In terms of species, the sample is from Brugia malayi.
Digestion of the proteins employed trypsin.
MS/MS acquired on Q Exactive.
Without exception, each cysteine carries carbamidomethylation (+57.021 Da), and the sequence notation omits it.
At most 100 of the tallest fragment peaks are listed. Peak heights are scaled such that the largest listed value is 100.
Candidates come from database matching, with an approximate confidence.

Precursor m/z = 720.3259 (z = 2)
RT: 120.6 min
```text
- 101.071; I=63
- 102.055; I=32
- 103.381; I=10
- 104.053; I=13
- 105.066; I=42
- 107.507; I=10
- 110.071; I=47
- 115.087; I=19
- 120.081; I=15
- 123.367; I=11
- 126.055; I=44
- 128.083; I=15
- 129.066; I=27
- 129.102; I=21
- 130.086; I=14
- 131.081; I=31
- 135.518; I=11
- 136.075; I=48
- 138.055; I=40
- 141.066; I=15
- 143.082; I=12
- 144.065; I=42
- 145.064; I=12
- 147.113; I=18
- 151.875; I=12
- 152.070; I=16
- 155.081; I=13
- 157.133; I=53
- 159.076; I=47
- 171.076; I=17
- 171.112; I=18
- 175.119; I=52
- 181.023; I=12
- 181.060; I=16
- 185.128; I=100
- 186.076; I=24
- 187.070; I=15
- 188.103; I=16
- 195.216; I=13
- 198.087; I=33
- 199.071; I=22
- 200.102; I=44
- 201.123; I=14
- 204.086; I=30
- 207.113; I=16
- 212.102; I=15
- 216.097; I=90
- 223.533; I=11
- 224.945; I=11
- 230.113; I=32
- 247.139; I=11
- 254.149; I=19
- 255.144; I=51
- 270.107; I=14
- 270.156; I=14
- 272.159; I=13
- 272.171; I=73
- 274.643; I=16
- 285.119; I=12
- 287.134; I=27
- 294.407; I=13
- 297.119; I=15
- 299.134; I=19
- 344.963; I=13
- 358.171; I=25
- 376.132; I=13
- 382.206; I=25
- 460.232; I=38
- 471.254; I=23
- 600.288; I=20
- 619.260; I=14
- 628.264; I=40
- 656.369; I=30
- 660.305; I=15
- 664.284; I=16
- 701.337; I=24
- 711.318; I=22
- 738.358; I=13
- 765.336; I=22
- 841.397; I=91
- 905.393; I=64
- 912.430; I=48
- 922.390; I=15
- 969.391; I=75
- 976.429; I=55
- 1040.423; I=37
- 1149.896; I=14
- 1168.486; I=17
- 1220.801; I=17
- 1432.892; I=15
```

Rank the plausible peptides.
LASQAGM(+15.99)TGM(+15.99)GMPR (0.98)

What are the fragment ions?
185.128 b2, 969.391 y9, 272.171 y2, 905.393 y9-CH4SO, 101.071 imm(Q), 976.429 y10-CH4SO, 157.133 a2, 175.119 y1, 255.144 y2-NH3, 628.264 y12^2+, 460.232 y4, 1040.423 y10, 287.134 ASQ internal, 358.171 ASQA internal, 382.206 b4-H2O, 701.337 y7-CH4SO, 471.254 b5, 711.318 p-H2O^2+, 765.336 y7, 600.288 y6-CH4SO, 254.149 b3-H2O, 1168.486 b12, 664.284 y6, 619.260 y12-H2O^2+, 272.159 b3, 104.053 imm(M)